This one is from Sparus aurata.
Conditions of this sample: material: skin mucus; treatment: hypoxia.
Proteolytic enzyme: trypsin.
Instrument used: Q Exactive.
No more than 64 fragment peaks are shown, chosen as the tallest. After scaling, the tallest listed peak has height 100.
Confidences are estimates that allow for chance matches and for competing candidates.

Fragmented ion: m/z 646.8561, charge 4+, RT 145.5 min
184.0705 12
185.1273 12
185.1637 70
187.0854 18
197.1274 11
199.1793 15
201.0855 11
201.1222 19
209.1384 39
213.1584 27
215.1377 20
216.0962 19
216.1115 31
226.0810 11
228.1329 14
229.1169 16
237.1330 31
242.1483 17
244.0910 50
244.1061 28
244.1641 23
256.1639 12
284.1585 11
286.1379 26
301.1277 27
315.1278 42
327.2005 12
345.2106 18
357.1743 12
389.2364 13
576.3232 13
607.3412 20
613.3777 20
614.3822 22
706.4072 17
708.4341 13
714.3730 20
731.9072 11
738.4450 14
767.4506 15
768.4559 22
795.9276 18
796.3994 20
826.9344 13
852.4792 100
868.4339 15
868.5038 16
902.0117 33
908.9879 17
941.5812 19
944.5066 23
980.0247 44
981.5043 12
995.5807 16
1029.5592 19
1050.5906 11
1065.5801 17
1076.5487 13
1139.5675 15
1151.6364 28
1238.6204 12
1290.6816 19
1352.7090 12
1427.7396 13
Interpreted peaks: a2+ 185.1637 | y17++ 980.0247 | internal NEA 315.1278 | b2+ 213.1584 | y16++ 944.5066 | y12++ 714.3730 | y18++ 1029.5592 | y11+ 1290.6816 | y15++ 908.9879 | internal AVA 242.1483 | y3+ 389.2364 | y12+ 1427.7396 | y9+ 1076.5487 | internal AAL 256.1639 | internal LNE 357.1743 | b3+ 327.2005
Peptide matches:
1. VLNEAVAALLYHTITLSRDDLEK | 90%
Modifications: none
Monoisotopic mass: 2583.3908 Da
Explained intensity: 27%
Cleavages seen: 10 of 22
Organism: Sparus aurata
Precursor neutral mass: 2583.395 Da
Residues the ladder does not order: V1-L2, E4-A5, L9-Y11, T13-I14, T15-D20, L21-K23